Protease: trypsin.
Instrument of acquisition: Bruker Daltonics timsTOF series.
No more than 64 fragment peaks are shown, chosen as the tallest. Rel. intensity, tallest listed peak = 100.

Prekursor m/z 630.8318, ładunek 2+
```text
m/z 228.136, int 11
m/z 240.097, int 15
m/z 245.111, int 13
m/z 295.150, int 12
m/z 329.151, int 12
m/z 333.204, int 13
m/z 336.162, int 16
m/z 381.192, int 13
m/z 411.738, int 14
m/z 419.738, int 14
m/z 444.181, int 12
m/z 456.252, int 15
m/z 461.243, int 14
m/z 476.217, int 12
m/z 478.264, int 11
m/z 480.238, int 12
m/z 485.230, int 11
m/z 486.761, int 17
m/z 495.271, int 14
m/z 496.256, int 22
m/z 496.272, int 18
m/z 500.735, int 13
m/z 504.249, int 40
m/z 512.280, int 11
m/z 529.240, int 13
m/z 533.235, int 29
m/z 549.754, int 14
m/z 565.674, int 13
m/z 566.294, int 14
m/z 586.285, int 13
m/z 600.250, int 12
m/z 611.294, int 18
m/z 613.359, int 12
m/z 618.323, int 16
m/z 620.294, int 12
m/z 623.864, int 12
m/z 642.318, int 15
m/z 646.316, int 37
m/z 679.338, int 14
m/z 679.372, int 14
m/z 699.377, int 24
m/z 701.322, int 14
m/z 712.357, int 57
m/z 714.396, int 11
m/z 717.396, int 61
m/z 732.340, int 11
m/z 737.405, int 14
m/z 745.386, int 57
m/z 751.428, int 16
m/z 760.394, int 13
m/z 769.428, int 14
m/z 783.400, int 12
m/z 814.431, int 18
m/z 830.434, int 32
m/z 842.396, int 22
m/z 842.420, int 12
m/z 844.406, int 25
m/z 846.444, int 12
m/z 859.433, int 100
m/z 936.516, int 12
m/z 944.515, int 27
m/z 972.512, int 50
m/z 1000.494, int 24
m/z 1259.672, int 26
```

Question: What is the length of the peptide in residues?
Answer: 12 residues long.

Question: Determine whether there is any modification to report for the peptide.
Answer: Nope.

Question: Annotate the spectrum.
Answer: 1000.494 (y10) | 461.243 (b4) | 646.316 (b6 +QG) | 745.386 (b7 +V) | 859.433 (b8 +N) | 972.512 (b9 +I) | 783.400 (y8-NH3) | 842.396 (b8-NH3) | 618.323 (a6) | 717.396 (a7) | 944.515 (a9)

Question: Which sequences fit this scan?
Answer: IFAEQGVNIAAQ
Reliability: near certain, 99%
Other contenders: none found

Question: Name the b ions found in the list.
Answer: b4, b6, b7, b8 and b9.